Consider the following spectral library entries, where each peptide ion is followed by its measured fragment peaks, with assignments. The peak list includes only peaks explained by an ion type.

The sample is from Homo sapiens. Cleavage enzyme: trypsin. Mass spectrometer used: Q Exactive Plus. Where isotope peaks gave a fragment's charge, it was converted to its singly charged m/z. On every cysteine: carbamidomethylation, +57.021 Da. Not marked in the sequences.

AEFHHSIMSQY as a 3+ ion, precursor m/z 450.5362
101.072 18 imm. Q
102.056 16 imm. E
104.054 57 imm. M
110.072 30 imm. H
120.081 50 imm. F
136.076 100 imm. Y
173.093 20 a2
182.082 42 y1
201.088 12 b2
293.114 12 y2-NH3
594.284 14 a5
622.275 11 b5
691.300 23 b6-H2O
709.306 45 b6
804.379 23 b7-H2O
822.388 29 b7
Confidence: almost certain, 99%

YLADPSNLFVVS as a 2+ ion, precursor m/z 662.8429
106.049 16 y1
120.080 100 imm. F
136.074 38 imm. Y
171.147 13 int VV-CO
185.092 3 int PS
199.142 6 int VV
205.116 45 y2
247.142 3 int FV
249.157 39 a2
277.151 20 b2
281.121 6 int PSN-H2O
299.133 20 int PSN
412.214 32 int PSNL
463.211 3 b4
559.282 13 int PSNLF
744.315 3 b7-NH3
761.338 35 b7
874.418 44 b8
1021.486 9 b9
Confidence: almost certain, 99%

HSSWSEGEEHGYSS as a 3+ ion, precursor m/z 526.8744
110.071 100 imm. H
136.075 15 imm. Y
159.092 4 imm. W
175.071 6 y2-H2O
193.082 9 y2
225.098 25 b2
294.118 4 b3-H2O
312.129 5 b3
453.168 5 int GEEH
550.223 6 y5
567.229 13 b5-H2O
585.238 5 b5
1011.392 4 b9-H2O
1029.381 5 b9
1148.450 5 b10-H2O
1166.449 5 b10
1223.464 5 b11
Confidence: almost certain, 99%

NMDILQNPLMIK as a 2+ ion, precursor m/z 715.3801
129.101 18 y1-H2O
147.111 19 y1
183.147 11 int PL-CO
211.142 14 int PL
218.093 77 a2
229.062 36 b2-NH3
246.087 87 b2
361.114 100 b3
391.234 16 y3
474.198 7 b4
601.364 53 y5
697.327 86 b6-H2O
826.443 8 y7-NH3
956.557 35 y8
Confidence: almost certain, 99%